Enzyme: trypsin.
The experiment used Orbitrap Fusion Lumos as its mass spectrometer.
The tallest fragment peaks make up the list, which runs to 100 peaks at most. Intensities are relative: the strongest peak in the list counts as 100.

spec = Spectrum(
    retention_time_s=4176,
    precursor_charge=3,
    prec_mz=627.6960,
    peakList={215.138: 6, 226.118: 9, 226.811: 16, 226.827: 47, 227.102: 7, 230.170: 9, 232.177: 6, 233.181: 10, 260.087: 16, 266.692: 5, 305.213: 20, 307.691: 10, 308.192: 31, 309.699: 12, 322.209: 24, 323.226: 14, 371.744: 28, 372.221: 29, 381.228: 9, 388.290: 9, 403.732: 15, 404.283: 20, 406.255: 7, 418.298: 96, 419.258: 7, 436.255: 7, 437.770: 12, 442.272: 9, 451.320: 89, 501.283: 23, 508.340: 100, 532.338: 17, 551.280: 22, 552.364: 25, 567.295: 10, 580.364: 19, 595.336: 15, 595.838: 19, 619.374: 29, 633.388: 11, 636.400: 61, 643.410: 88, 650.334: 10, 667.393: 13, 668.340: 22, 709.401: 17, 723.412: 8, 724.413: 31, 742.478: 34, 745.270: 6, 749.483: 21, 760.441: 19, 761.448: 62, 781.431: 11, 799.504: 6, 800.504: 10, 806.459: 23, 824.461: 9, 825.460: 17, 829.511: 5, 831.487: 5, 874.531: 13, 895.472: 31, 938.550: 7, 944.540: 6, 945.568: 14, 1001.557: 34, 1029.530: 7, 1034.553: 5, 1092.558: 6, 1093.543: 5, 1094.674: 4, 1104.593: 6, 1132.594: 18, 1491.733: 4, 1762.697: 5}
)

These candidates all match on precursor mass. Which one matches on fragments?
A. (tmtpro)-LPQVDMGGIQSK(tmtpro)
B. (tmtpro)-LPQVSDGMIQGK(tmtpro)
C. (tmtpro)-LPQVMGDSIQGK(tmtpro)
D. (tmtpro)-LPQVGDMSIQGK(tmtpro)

Answer: B

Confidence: 99%
Peak annotations: 508.340 y2 | 418.298 b1 | 451.320 y1 | 643.410 b3 | 636.400 y3 | 1001.557 b7 | 742.478 b4 | 619.374 y3-NH3 | 749.483 y4 | 305.213 whole tag | 1132.594 b8 | 260.087 int. SDG | 944.540 b6 | 829.511 b5 | 1034.553 y7-H2O